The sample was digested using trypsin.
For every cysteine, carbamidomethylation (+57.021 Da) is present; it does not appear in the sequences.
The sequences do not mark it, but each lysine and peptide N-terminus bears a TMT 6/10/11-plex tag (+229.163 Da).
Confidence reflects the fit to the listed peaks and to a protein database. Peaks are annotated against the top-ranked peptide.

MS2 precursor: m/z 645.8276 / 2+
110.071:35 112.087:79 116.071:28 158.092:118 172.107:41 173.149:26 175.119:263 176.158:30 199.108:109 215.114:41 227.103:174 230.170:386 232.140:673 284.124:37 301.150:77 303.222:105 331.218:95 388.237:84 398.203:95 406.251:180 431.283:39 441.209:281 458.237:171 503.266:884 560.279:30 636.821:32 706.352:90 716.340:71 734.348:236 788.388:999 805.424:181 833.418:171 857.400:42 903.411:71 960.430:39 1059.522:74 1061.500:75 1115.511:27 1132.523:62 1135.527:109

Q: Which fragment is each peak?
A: 112.087 -> imm. R-NH3; 158.092 -> y1-NH3; 175.119 -> y1; 199.108 -> internal PE-CO; 215.114 -> y2-NH3; 227.103 -> internal PE; 230.170 -> cleaved tag; 232.140 -> y2; 284.124 -> internal PEG; 303.222 -> a1; 331.218 -> b1; 388.237 -> b2; 441.209 -> y4-NH3; 458.237 -> y4; 503.266 -> b3; 560.279 -> b4; 636.821 -> precursor-H2O++; 706.352 -> a6; 716.340 -> b6-H2O; 734.348 -> b6; 788.388 -> y8; 805.424 -> a7; 833.418 -> b7; 903.411 -> y9; 960.430 -> y10; 1059.522 -> b9

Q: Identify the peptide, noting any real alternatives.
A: TGN[Deamidated]GSSVPEGR (prob. 99%)

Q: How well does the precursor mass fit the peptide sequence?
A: The calculated m/z comes out at 645.8280, for an error of -0.6 ppm.

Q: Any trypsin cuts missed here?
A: Missed sites: 0.

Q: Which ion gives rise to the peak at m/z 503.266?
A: Assignment for m/z 503.266: b3, i.e. the first 3 residues (TGN), charge 1+.